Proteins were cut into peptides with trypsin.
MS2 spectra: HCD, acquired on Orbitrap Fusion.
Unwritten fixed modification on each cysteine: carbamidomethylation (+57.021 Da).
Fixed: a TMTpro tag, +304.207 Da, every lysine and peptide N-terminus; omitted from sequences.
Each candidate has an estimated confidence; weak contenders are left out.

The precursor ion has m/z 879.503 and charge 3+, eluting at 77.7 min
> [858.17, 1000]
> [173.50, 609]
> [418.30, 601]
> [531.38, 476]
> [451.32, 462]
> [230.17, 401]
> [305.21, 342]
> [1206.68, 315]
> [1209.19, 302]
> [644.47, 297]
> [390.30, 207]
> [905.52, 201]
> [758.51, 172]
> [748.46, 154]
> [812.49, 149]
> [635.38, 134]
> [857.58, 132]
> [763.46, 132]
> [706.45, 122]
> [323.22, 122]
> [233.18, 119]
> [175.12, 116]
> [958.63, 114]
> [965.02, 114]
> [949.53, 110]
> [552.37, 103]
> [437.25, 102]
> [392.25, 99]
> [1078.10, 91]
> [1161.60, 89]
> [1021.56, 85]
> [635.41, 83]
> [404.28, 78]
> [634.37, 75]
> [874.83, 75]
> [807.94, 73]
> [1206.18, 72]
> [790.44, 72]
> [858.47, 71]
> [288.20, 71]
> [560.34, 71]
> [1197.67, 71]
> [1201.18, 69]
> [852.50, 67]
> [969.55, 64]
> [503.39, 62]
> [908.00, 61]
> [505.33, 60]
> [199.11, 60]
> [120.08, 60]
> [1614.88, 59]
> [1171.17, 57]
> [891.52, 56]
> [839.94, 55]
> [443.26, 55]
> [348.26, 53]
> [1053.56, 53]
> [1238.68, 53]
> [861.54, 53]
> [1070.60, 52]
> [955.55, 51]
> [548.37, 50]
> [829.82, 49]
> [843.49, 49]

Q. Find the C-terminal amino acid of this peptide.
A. Lysine (K)

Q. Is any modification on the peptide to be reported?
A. Yes, the peptide has oxidation on M16.

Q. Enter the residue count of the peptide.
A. 18 residues in total.

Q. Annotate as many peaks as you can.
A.
451.32: y1 +K
552.37: y2 +T
839.94: y12^2
1053.56: y16^2
418.30: b1 +L
531.38: b2 +L
644.47: b3 +L
758.51: b4 +N
857.58: b5 +V
958.63: b6 +T
706.45: b10^2
812.49: b12^2 +PD
905.52: b14^2 +AD
969.55: b15^2 +Q
635.41: y3-CH4SO
763.46: y4-CH4SO
949.53: y6-CH4SO
1161.60: y8-CH4SO
1614.88: y12-CH4SO
807.94: y12-CH4SO^2
1021.56: y16-CH4SO^2
390.30: a1
503.39: a2
858.17: prec-CH4SO^3
305.21: whole tag

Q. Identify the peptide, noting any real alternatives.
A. LLLNVTPTVRPDADQM(ox)TK, 0.99